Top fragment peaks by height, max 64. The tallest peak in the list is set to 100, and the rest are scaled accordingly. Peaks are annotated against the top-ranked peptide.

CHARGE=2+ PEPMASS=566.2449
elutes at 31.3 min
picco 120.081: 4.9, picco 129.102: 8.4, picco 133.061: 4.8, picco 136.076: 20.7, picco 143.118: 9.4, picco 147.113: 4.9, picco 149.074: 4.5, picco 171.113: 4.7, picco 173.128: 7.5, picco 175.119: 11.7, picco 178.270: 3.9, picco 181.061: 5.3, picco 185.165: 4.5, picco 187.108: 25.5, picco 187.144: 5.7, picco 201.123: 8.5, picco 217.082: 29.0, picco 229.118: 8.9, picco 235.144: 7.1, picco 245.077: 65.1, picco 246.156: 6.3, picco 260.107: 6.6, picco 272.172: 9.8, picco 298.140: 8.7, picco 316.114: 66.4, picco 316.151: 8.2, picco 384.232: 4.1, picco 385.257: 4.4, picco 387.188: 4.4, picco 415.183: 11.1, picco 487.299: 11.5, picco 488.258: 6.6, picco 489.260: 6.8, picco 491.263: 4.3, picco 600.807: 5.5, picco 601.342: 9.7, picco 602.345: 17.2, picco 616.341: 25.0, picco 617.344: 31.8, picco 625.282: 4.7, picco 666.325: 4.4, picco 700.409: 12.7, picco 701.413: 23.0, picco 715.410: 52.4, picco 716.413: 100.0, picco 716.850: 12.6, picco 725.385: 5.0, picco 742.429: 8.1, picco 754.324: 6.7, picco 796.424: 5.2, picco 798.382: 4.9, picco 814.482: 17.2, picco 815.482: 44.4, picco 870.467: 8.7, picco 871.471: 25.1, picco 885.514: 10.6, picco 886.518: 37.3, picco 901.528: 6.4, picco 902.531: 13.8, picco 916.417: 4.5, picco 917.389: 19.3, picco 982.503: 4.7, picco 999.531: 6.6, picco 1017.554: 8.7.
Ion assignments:
120.08  immonium F
129.10  y(1)-H2O
136.08  immonium Y
147.11  y(1)
187.11  a(2)
625.28  y(5)
754.32  y(6)
917.39  y(7)
Best match: DVYEEFDSK 90%
Modified residues: none; Formula: C50H70N10O20; Calculated mass: 1130.4768 Da; Precursor mass error: -1.4 ppm; Matched intensity: 10%; Cleavages seen: 4 of 8; Organism: Mus musculus; Precursor neutral mass: 1130.475 Da; Order taken from the database: D1-V2, E5-S8
Likely also present: LDSIVIQQGR/2 at m/z 564.82, with y(1) 175.12, b(2) 229.12, b(3) 316.15, y(4) 488.26, y(5) 601.34, y(6) 700.41

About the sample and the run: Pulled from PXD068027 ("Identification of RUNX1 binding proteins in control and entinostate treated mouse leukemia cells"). This one is from Mus musculus. Conditions of this sample: strain: CM+ leukemia cells (Cbfb+/56M, Mx1-Cre+), mixed C57BL/6;129S background; material: leukemia cells, nuclear lysate; health: acute myeloid leukemia; treatment: vehicle (DMSO); time: 24 h; extract: anti-RUNX1 immunoprecipitation. The digesting enzyme was trypsin. Data were collected with HCD fragmentation on Orbitrap Fusion Lumos.